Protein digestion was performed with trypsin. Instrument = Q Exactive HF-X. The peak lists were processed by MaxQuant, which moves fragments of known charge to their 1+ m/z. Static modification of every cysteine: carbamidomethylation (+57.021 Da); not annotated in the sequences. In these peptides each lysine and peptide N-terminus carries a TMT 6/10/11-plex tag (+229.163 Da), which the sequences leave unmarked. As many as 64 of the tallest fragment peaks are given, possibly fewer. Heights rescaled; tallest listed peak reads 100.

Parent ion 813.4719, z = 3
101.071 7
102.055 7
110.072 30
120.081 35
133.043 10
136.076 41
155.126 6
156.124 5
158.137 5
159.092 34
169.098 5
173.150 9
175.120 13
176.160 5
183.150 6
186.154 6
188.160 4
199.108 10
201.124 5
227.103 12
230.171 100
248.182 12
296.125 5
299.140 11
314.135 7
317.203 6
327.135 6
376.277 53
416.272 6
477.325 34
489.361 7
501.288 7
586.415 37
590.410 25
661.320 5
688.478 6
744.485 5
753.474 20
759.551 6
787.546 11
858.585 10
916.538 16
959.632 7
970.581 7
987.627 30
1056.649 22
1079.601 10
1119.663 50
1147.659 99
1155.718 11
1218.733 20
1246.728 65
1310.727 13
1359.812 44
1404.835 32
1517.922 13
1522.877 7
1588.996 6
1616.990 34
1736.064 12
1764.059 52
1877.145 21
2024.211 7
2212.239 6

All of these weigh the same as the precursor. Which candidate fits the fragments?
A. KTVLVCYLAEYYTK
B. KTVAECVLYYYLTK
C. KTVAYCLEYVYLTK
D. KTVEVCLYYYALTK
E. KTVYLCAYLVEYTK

Candidate B. The b and y ion matches total 4 for A, 14 for B, 7 for C, 5 for D and 4 for E.

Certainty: very high
Fragment assignments: 230.171 is cleaved tag | 1147.659 is b6+ | 1246.728 is b7+ | 376.277 is y1+ | 1119.663 is a6+ | 1359.812 is b8+ | 136.076 is imm Y | 477.325 is y2+ | 987.627 is b5+ | 590.410 is y3+ | 1218.733 is a7+ | 753.474 is y4+ | 916.538 is y5+ | 787.546 is b3+ | 1079.601 is y6+ | 858.585 is b4+ | 133.043 is imm C(cam) | 959.632 is a5+ | 1522.877 is b9+ | 102.055 is imm E | 688.478 is b2+ | 759.551 is a3+